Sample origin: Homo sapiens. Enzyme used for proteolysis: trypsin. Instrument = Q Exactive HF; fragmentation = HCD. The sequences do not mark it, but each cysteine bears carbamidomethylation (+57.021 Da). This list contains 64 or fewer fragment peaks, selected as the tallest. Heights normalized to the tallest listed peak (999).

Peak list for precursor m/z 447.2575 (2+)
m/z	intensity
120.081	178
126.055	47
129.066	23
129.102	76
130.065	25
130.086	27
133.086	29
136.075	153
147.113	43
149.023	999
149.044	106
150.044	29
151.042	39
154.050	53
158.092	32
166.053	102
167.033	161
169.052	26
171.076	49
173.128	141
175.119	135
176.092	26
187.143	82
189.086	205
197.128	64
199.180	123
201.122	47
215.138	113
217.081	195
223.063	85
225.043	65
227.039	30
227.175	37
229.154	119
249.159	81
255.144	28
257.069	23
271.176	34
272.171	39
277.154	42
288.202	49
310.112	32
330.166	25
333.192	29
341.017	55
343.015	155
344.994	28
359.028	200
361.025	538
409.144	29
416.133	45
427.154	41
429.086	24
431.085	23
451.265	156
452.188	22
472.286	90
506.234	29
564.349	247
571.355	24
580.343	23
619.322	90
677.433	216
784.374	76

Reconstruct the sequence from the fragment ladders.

The precursor has m/z 447.2575 and charge 2+, which gives a neutral mass of 892.500 Da.

Reading from the C-terminal end, the y series starts at water plus a proton (19.018):
y1 175.119: +156.101 = R
y2 288.202: +113.083 = L/I
y3 451.265: +163.063 = Y
y4 564.349: +113.084 = L/I
y5 677.433: +113.084 = L/I
From the last y ion to the intact peptide (MH+): 216.07 = a gap, perhaps D + T, or E + S

b series read N-terminus first; origin at a proton (1.007):
b2 217.081: +216.074 = a gap, perhaps D + T, or E + S
b3 330.166: +113.085 = L/I

These steps get as far as <gap 216.074>LLYLR, leaving the gaps open. L stands for leucine or isoleucine, which have the same mass.

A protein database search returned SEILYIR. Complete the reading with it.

SE accounts for the 216.074 gap (calc. 216.075).
Total: 892.502 Da calculated, 892.500 Da from the precursor.

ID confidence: 99%
Assignments:
| m/z | ion |
|---|---|
| 136.075 | imm. Y |
| 158.092 | y1-NH3 |
| 175.119 | y1 |
| 189.086 | a2 |
| 217.081 | b2 |
| 271.176 | y2-NH3 |
| 288.202 | y2 |
| 330.166 | b3 |
| 451.265 | y3 |
| 564.349 | y4 |
| 677.433 | y5 |